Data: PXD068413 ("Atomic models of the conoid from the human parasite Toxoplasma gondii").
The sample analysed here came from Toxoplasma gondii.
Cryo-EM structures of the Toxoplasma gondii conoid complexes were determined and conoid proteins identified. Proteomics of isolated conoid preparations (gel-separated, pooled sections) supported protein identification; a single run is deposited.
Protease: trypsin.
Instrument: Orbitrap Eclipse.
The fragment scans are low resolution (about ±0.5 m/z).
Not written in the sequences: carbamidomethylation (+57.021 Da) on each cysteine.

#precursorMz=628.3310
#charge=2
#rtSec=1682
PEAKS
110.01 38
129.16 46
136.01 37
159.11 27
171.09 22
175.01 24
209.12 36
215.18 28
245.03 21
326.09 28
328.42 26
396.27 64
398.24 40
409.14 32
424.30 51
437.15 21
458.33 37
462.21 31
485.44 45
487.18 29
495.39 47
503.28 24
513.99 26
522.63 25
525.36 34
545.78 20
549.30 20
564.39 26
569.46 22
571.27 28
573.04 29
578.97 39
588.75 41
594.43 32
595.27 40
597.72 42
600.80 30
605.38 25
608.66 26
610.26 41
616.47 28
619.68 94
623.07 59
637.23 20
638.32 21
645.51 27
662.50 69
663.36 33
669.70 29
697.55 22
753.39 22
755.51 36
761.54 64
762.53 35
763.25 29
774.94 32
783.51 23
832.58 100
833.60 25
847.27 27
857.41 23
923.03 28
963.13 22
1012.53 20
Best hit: SAAGHAVGFPSVR (confidence 0.99)
Mods: none
Monoisotopic mass: 1254.6469 Da
Intensity explained: 36%
Bond coverage: 8 of 12
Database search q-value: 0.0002
Protein: Uncharacterized protein (TGME49_226990, S8EXS4)
Taxon: Toxoplasma gondii
Order not shown by the fragments: S1-A2, P10-R13
Matched peaks:
ion	m/z
y4	458.33
y5 +F	605.38
y6 +G	662.50
y7 +V	761.54
y8 +A	832.58
y9²⁺ +H	485.44
y10²⁺ +G	513.99
y11²⁺ +A	549.30
b2 +SA	159.11
b5 +AGH	424.30
b6 +A	495.39
b7 +V	594.43
a5	396.27
precursor-H2O²⁺	619.68
y6 iso1	663.36
y7 iso1	762.53
y8 iso1	833.60